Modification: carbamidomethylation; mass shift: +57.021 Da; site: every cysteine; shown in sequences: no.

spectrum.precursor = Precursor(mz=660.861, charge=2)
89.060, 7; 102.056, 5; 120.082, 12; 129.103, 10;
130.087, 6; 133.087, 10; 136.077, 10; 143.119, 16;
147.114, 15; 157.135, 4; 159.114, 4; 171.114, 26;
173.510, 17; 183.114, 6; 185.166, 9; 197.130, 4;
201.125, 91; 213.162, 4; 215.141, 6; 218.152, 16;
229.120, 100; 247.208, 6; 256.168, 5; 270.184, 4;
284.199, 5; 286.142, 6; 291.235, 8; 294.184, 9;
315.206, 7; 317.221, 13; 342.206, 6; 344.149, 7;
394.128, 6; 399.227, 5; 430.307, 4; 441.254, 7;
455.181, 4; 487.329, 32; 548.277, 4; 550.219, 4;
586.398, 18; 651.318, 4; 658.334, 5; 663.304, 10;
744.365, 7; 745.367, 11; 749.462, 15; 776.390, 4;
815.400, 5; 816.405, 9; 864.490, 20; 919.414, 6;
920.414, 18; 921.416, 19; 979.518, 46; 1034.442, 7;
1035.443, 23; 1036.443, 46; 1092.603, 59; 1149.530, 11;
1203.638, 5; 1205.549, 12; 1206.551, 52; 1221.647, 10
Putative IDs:
1) VELDDYVGLVAK [99%]
Molecular formula: C60H97N13O20 | Theoretical neutral mass: 1319.6973 Da | Precursor neutral mass: 1319.707 Da
Peak identities:
ion	m/z
b2	229.12
a2	201.13
y10	1092.60
y9	979.52
y5	487.33
int(GL)	171.11
y8	864.49
y6	586.40
int(GL-28)	143.12
y2	218.15
y1	147.11
y7	749.46
y3	317.22
y11	1221.65
y1-18	129.10
Y immonium	136.08
int(LV-28)	185.17
int(LDD)	344.15
b3	342.21
y1-17	130.09
int(DDY)	394.13
E immonium	102.06
y11-18	1203.64
int(LVA)	284.20
y4	430.31
int(LV)	213.16
int(VGL)	270.18

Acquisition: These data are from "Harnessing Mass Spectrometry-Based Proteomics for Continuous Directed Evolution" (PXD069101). In terms of species, the sample is from Saccharomyces cerevisiae. Experimental condition: method: nano C18 LC, Orbitrap Fusion DDA, label-free. Proteolysis: trypsin. Fragmentation used: HCD.